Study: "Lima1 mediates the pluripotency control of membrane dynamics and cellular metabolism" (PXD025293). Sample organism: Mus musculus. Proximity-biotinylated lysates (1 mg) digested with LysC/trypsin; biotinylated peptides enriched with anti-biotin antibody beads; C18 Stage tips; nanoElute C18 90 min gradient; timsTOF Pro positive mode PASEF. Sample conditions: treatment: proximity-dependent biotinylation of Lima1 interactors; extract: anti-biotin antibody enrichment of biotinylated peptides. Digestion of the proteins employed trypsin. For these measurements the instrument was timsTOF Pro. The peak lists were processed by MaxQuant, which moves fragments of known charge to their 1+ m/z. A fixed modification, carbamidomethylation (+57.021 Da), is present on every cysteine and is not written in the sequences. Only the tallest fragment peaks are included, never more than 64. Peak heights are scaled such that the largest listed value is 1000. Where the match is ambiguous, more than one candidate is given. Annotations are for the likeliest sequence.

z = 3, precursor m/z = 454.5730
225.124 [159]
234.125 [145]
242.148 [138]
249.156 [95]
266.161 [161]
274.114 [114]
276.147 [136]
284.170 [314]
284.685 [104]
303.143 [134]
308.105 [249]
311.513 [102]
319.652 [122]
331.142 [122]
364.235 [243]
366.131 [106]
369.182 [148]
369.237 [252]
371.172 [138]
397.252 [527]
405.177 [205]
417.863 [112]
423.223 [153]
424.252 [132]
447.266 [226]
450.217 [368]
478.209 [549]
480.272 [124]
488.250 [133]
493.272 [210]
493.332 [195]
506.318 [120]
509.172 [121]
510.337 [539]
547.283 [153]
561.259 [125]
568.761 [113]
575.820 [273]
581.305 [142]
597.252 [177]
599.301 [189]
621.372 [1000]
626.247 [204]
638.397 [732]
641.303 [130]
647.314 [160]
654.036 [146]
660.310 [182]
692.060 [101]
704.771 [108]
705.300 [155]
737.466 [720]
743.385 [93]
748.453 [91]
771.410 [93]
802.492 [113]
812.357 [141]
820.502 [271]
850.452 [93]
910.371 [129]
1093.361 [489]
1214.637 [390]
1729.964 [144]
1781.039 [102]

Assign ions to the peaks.
y(5)-NH3 621.372
y(5) 638.397
y(6) 737.466
b(4) 478.209
y(4) 510.337
y(3) 397.252
y(10) 1214.637
a(4) 450.217
y(2) 284.170
y(7)-CH4SO 820.502
y(6)++ 369.237
b(2) 308.105
int. LLH 364.235
b(10)-H2O++ 599.301
b(6)-CH4SO 660.310
y(2)-H2O 266.161
int. LM(ox)VQ 488.250
int. CGL 331.142

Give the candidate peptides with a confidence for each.
  FCGLM(ox)VQLLHK - secure

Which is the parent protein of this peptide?
Ribosomal RNA small subunit methyltransferase NEP1 (Emg1, O35130), residues 133 to 143.

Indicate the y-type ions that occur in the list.
y2, y3, y4, y5, y6 and y10.